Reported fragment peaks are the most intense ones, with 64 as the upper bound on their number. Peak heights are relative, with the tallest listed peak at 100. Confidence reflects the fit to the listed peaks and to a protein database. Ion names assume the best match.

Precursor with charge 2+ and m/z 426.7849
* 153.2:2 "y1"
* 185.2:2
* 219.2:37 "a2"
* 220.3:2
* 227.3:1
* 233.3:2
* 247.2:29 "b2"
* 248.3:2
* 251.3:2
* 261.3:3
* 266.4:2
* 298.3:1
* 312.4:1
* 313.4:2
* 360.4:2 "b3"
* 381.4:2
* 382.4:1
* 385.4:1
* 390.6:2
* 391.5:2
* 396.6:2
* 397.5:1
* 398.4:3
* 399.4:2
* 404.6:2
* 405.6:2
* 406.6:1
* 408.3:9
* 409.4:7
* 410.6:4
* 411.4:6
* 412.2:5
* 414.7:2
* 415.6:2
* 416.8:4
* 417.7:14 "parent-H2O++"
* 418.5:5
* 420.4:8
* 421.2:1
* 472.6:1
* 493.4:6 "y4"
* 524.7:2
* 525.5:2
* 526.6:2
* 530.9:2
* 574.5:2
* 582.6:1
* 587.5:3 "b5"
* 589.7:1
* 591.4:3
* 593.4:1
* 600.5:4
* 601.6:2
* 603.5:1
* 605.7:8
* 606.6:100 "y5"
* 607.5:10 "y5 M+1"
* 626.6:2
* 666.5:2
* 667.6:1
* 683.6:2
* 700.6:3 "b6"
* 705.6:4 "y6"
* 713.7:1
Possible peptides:
1) FVLNLIK(+6): 0.95
Chemical formula: C36[13C]6H71N9O9
Monoisotopic mass: 851.5576 Da
Precursor mass error: -2.8 ppm
Cleavages seen: 5 of 6
Protein: Ribosome biogenesis protein BRX1 homolog (BRIX1, Q8TDN6)
Position in protein: 236-242
Species: Homo sapiens
Measured neutral mass: 851.555 Da
Stretches of unproven order: N4-L5

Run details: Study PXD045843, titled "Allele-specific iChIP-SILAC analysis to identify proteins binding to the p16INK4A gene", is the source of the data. The sample originates from Homo sapiens. Sample details: strain: HCT116; material: cells; treatment: anti-FLAG immunoprecipitation (iChIP of p16INK4A locus). Proteins were subjected to digestion with trypsin. Instrument used: LTQ Orbitrap Velos. Fragmentation used: CID. Fragment tolerance: 0.5 m/z.